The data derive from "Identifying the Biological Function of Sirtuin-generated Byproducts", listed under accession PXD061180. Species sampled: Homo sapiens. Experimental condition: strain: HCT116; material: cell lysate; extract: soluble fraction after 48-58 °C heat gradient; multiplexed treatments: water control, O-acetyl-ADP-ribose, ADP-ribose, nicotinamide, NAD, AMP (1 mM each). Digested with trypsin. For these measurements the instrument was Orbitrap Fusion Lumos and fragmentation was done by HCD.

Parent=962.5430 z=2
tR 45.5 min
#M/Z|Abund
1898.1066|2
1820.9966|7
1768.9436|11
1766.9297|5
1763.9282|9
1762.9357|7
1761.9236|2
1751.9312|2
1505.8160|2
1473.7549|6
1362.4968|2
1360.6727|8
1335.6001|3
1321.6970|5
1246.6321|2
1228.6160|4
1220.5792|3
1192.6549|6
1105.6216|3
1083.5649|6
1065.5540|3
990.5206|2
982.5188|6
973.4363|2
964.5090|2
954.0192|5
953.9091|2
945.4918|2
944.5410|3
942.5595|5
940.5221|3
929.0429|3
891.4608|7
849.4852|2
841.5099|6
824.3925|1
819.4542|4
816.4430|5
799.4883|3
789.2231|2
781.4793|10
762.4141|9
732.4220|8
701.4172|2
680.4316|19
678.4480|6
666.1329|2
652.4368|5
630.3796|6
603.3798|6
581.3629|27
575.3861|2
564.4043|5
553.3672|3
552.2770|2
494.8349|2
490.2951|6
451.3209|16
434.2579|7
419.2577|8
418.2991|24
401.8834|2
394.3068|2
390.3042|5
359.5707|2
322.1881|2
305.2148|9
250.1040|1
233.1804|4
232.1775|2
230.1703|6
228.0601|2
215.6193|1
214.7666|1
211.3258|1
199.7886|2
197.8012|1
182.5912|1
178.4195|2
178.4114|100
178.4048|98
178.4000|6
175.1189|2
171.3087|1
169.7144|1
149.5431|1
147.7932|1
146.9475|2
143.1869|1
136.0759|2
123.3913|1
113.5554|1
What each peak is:
451.3209 → y1 +K(+304.21)
564.4043 → y2 +I
678.4480 → y3 +N
841.5099 → y4 +Y
942.5595 → y5 +T
1105.6216 → y6 +Y
1192.6549 → y7 +S
1321.6970 → y8 +E
1505.8160 → y10 +AL
419.2577 → b1 +(+304.21)-N
490.2951 → b2 +A
603.3798 → b3 +L
732.4220 → b4 +E
819.4542 → b5 +S
982.5188 → b6 +Y
1083.5649 → b7 +T
1246.6321 → b8 +Y
1360.6727 → b9 +N
1473.7549 → b10 +I
964.5090 → b6-H2O
1065.5540 → b7-H2O
1228.6160 → b8-H2O
575.3861 → a3
954.0192 → p-NH3²⁺
136.0759 → imm(Y)
305.2148 → cleaved tag
Suggested sequence: (+304.21)-NALESYTYNIK(+304.21)
How sure: good, 90%
Other contenders: none
Monoisotopic mass: 1923.0599 Da; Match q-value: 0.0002; Source protein: Heat shock-related 70 kDa protein 2 (HSPA2, P54652); Position in protein: 543-553; Taxon: Homo sapiens